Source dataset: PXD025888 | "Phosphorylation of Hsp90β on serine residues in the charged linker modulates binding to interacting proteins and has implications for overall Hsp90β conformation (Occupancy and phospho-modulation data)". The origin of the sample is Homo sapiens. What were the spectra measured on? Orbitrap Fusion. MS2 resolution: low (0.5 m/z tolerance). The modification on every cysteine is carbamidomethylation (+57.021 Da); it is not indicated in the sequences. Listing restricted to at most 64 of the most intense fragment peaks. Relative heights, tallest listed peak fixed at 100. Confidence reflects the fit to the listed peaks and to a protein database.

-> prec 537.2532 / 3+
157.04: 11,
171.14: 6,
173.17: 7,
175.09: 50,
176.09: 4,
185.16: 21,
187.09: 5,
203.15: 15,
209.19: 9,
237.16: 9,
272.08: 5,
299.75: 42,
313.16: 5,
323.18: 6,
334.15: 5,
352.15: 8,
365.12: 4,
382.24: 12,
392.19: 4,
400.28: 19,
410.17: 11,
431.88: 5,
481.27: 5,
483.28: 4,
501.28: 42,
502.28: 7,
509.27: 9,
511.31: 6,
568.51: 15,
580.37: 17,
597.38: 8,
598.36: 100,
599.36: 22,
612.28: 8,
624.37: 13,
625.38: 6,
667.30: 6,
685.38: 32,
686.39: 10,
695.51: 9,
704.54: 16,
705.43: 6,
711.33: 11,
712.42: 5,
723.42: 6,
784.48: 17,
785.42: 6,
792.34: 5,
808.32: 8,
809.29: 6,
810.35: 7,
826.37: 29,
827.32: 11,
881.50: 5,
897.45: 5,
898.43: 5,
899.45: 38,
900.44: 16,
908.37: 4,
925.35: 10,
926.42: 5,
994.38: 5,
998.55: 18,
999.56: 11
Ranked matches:
1) DSSGQHVDVSPTSQR[Label:13C(6)15N(4)] (99%)
Calculated monoisotopic mass: 1608.7367 Da
Precursor mass error: +0.6 ppm
Intensity explained: 79%
Bonds covered: 11 of 14
Protein match: Aconitate hydratase, mitochondrial (ACO2, Q99798)
Organism: Homo sapiens
Neutral mass: 1608.738 Da
Residues the ladder does not order: D1-S2, S3-Q5
Labelled peaks: 185.16 (y1+ +R[Label:13C(6)15N(4)]), 313.16 (y2+ +Q), 157.04 (y2++), 400.28 (y3+ +S), 501.28 (y4+ +T), 598.36 (y5+ +P), 299.75 (y5++), 685.38 (y6+ +S), 784.48 (y7+ +V), 899.45 (y8+ +D), 998.55 (y9+ +V), 568.51 (y10++ +H), 203.15 (b2+ +DS), 612.28 (b6+), 711.33 (b7+ +V), 826.37 (b8+ +D), 925.35 (b9+ +V), 382.24 (y3-H2O+), 483.28 (y4-H2O+), 580.37 (y5-H2O+), 667.30 (y6-H2O+), 881.50 (y8-H2O+), 695.51 (y13-H2O++), 272.08 (b3-H2O+), 808.32 (b8-H2O+), 908.37 (b9-NH3+), 175.09 (a2+), 704.54 (y13++ or b14-H2O++), 502.28 (y4+ iso1), 599.36 (y5+ iso1), 686.39 (y6+ iso1), 712.42 (b7+ iso1), 785.42 (y7+ iso1), 827.32 (b8+ iso1), 900.44 (y8+ iso1), 926.42 (b9+ iso1), 999.56 (y9+ iso1)